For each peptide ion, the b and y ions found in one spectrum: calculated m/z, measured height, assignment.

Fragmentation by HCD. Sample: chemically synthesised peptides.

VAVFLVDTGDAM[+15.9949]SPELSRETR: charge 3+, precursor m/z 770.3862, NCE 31
(171.113,100%) [b2];(175.119,9%) [y1]
(270.181,80%) [b3];(276.167,31%) [y2]
(381.217,1%) [y6^2];(405.209,2%) [y3]
(417.250,22%) [b4];(494.265,5%) [y8^2]
(530.334,23%) [b5];(537.781,5%) [y9^2]
(561.310,1%) [y4];(611.298,2%) [y10^2]
(629.402,3%) [b6];(646.817,46%) [y11^2]
(648.342,3%) [y5];(704.330,5%) [y12^2]
(732.841,23%) [y13^2];(761.426,4%) [y6]
(783.365,56%) [y14^2];(840.878,73%) [y15^2]
(890.413,85%) [y16^2];(946.955,50%) [y17^2]
(987.522,1%) [y8];(1020.489,39%) [y18^2]
(1070.023,9%) [y19^2];(1074.554,2%) [y9]
(1105.542,3%) [y20^2]

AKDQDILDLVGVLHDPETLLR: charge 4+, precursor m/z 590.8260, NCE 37
(175.119,11%) [y1];(200.139,4%) [b2]
(288.203,3%) [y2];(315.166,3%) [b3]
(490.762,28%) [y8^2];(502.335,11%) [y4]
(547.304,16%) [y9^2];(558.252,19%) [b5]
(625.349,44%) [y11^2];(631.377,6%) [y5]
(671.336,22%) [b6];(674.883,18%) [y12^2]
(728.430,100%) [y6];(731.425,5%) [y13^2]
(784.420,5%) [b7];(788.938,7%) [y14^2]
(843.457,36%) [y7];(899.447,39%) [b8]
(980.505,23%) [b18^2];(980.516,23%) [y8]
(1012.531,12%) [b9];(1093.589,10%) [b20^2]
(1093.600,10%) [y9]

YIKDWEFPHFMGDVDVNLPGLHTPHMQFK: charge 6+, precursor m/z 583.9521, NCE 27
(147.113,3%) [y1];(277.155,3%) [b2]
(294.181,3%) [y2];(418.203,1%) [b6^2]
(422.240,1%) [y3];(431.557,31%) [y11^3]
(469.252,3%) [y12^3];(507.266,2%) [y13^3]
(513.253,4%) [y8^2];(520.277,2%) [b4]
(540.289,1%) [y14^3];(553.280,2%) [y4]
(556.250,3%) [b13^3];(598.306,8%) [y10^2]
(608.793,2%) [b9^2];(627.615,5%) [b15^3]
(646.832,100%) [y11^2];(703.374,7%) [y12^2]
(706.356,1%) [b5];(747.847,2%) [b11^2]
(760.396,7%) [y13^2];(787.392,6%) [y6]
(833.872,19%) [b13^2];(835.398,5%) [b6]
(883.406,6%) [b14^2];(888.440,4%) [y7]
(940.919,28%) [b15^2];(982.467,3%) [b7]
(990.453,7%) [b16^2];(1047.475,2%) [b17^2]

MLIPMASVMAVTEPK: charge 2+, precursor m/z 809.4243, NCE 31
(147.113,2%) [y1];(244.166,28%) [y2]
(245.132,98%) [b2];(358.216,11%) [b3]
(474.256,10%) [y4];(573.324,8%) [y5]
(630.820,59%) [y12^2];(644.361,14%) [y6]
(687.362,7%) [y13^2];(775.402,29%) [y7]
(874.470,11%) [y8];(961.502,26%) [y9]
(1032.539,43%) [y10];(1163.580,19%) [y11]
(1260.633,100%) [y12];(1373.717,8%) [y13]